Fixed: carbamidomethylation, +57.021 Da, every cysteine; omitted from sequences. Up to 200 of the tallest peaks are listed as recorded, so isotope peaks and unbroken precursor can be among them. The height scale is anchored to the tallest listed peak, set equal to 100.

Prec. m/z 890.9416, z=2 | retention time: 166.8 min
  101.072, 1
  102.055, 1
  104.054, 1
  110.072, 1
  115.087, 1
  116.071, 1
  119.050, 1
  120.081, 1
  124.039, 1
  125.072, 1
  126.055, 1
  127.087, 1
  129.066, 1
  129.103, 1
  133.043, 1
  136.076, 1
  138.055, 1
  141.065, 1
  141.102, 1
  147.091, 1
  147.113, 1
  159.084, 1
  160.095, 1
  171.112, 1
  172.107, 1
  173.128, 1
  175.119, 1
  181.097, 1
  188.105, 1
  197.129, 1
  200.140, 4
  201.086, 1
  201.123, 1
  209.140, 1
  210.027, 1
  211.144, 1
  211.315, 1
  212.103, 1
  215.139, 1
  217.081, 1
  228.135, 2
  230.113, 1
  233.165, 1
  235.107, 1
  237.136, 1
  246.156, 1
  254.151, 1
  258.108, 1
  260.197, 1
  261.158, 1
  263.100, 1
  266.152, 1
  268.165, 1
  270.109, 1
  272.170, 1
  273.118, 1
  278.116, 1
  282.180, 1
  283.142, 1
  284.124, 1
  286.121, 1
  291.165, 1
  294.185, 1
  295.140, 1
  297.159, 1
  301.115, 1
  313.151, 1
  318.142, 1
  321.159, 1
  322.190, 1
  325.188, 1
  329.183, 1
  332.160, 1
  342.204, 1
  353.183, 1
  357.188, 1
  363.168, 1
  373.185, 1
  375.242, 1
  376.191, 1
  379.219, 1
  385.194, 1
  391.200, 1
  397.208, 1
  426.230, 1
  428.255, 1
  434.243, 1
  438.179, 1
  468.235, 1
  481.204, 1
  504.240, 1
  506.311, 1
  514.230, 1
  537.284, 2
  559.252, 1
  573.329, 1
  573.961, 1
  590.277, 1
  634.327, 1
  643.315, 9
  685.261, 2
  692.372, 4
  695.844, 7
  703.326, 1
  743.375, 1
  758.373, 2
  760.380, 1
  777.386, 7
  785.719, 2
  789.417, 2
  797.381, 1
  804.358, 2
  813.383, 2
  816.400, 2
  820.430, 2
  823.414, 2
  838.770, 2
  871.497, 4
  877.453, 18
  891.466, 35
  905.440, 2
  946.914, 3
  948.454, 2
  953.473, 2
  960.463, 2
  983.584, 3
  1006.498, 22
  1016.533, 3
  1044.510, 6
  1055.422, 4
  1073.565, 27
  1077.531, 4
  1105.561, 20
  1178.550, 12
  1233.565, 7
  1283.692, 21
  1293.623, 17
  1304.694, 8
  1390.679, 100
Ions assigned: 175.12 is y1 +R; 322.19 is y2 +F; 506.31 is y4 +AL; 692.37 is y6 +GE; 820.43 is y7 +Q; 877.45 is y8 +G; 1006.50 is y9 +E; 1105.56 is y10 +V; 1293.62 is y12 +GM; 1390.68 is y13 +P; 695.84 is y13++; 228.14 is b2 +NI; 391.20 is b3 +Y; 373.19 is b3-H2O; 200.14 is a2; 201.09 is int(EA); 233.17 is int(LF-CO); 258.11 is int(GEA); 261.16 is int(LF); 286.12 is int(PGM); 318.14 is int(YPG); 514.23 is int(PGMVE); 101.07 is immonium Q; 102.06 is immonium E; 104.05 is immonium M; 120.08 is immonium F; 136.08 is immonium Y
Interpretation: NIYPGMVEGQGEALFR (very strong, 99%)
Precursor error: +4.1 ppm; Share of listed intensity explained: 49%; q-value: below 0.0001; Protein match: Xaa-Pro dipeptidase (BN1205_022240, V4Z6N6); Residues the ladder does not order: N1-I2, G5-M6, G11-E12, A13-L14

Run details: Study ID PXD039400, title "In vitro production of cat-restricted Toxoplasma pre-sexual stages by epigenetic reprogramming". Organisms in this study: Homo sapiens and Toxoplasma gondii RH. Sample conditions: strain: RH AP2XII-1 mAID / AP2XI-2 mAID; material: infected human foreskin fibroblast cells; genotype: AP2XII-1 and AP2XI-2 conditional double knockdown (auxin-inducible degron); treatment: indole-3-acetic acid (AP2 depletion); time: 48 h; medium: DMEM with 10% fetal bovine serum. Proteins were digested with trypsin. The instrument in this experiment was Q Exactive HF.